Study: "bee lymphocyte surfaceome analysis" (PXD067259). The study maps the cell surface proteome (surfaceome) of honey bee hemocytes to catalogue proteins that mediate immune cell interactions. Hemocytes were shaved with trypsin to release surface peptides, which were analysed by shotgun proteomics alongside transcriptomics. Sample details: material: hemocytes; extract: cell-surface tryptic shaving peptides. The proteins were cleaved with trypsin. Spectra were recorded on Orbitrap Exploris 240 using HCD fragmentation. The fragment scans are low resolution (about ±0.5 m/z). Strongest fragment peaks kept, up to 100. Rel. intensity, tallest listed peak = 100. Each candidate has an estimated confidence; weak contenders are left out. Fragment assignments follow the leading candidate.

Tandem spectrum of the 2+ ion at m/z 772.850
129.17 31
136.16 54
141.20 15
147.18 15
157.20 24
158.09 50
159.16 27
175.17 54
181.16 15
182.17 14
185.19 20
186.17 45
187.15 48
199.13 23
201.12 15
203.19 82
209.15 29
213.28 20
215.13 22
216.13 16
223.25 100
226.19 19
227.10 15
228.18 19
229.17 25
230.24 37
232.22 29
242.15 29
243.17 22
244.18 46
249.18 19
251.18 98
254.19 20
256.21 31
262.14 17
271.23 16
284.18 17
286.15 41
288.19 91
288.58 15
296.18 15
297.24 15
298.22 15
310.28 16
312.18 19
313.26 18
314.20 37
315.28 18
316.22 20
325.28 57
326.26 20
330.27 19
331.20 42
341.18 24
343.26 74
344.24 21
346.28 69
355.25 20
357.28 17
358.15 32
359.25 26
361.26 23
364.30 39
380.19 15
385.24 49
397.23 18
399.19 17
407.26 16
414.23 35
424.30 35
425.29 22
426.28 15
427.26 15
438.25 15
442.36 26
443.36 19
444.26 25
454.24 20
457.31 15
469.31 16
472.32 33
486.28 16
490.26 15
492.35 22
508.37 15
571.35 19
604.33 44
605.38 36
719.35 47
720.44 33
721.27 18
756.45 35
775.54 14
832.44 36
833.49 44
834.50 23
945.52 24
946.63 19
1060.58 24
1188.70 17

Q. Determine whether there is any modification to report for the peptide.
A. None.

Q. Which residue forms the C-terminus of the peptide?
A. Arginine, symbol R.

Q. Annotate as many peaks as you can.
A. {"y1-H2O": 157.20, "a2": 158.09, "y1": 175.17, "b2": 186.17, "a3 or y2-NH3": 215.13, "b3-NH3": 226.19, "y2": 232.22, "b3": 243.17, "a4": 330.27, "b4-NH3": 341.18, "b4": 358.15, "y3": 361.26, "b5-NH3": 469.31, "b5": 486.28, "y4": 490.26, "y5": 604.33, "y6": 719.35, "y7": 832.44, "y8": 945.52}

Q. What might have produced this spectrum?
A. NAGDQNLIDNEEGR
Certainty: 0.99

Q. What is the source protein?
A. Probable serine incorporator isoform X2 (551890, A0A7M7GVF6), residues 354 to 367.